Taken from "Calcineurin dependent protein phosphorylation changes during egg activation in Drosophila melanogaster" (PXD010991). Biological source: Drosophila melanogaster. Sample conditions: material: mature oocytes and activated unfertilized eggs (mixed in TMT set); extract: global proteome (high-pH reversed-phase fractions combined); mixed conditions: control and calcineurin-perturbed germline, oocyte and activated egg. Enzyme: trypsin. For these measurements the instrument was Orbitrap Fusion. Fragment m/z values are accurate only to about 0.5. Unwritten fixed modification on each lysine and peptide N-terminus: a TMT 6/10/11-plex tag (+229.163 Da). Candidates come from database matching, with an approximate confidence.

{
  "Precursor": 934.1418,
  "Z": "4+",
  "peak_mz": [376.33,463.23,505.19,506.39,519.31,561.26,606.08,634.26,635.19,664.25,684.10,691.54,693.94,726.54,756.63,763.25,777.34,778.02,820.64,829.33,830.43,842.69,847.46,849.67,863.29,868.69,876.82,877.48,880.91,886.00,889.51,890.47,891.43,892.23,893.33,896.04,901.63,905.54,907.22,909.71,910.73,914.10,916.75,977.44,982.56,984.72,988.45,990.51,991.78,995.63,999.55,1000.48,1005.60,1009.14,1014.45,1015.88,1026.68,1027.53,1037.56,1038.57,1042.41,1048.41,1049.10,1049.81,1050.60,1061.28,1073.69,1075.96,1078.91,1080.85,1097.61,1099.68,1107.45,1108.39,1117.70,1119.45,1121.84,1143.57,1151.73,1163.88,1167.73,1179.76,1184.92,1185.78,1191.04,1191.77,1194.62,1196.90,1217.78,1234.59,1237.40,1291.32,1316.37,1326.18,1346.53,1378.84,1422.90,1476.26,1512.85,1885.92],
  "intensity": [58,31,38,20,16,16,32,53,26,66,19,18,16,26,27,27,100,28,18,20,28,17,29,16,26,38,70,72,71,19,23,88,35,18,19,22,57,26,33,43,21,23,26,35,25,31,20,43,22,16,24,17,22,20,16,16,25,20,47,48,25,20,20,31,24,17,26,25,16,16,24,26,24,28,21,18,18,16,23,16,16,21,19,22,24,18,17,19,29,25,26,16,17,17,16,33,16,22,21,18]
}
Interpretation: SAFELLM(ox)DDDEQDEPAAQES(ph)QS(ph)EEEEK 0.99
Calculated monoisotopic mass: 3732.5204 Da
Error: +4.7 ppm
Bond coverage: 11 of 26
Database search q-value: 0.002
Organism: Drosophila melanogaster
Observed mass: 3732.538 Da
Stretches of unproven order: S1-E4, D9-D13, E14-A16, A17-E23
Explained peaks: 376.33 y1, 505.19 y2, 634.26 y3, 635.19 y3 isotope, 664.25 b4, 763.25 y4, 777.34 b5, 876.82 y13-H3PO4 2+, 877.48 y12 2+ or b13 2+, 890.47 b6, 891.43 b6 isotope, 909.71 p-H3PO4 4+, 990.51 y14 2+, 1026.68 b16 2+, 1037.56 b7, 1184.92 y18-H3PO4 2+, 1291.32 y19 2+, 1422.90 y21 2+